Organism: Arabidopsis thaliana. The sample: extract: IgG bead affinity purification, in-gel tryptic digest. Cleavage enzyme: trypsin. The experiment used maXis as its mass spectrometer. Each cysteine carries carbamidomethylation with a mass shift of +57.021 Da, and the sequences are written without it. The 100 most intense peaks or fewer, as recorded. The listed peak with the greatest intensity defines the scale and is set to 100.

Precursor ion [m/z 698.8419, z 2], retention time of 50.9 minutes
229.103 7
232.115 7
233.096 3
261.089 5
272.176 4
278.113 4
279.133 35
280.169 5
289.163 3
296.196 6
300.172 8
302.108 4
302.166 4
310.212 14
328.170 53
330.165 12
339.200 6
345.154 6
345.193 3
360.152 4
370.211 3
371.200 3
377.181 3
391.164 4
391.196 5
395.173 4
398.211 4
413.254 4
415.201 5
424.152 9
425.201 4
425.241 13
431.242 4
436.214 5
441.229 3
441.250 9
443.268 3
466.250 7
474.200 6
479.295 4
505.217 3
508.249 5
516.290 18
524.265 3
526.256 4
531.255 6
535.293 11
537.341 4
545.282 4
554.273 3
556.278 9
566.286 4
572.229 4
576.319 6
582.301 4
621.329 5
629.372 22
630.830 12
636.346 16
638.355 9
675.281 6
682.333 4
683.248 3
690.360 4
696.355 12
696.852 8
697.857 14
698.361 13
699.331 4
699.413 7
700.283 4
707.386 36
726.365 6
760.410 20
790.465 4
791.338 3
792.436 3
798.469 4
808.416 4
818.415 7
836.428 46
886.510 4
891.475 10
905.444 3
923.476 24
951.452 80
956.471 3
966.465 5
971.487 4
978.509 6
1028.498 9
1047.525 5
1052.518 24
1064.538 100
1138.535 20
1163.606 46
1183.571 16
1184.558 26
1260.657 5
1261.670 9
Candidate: NVMEYMLQVNR (prob. 0.90)
Theoretical neutral mass: 1395.6639 Da
Error: +3.8 ppm
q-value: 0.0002
Neutral mass: 1395.669 Da
Annotation: y2 = 289.163, b3 = 345.154, y3-NH3 = 371.200, b4 = 474.200, y4 = 516.290, y5 = 629.372, y6 = 760.410, y7 = 923.476, y8 = 1052.518, y9 = 1183.571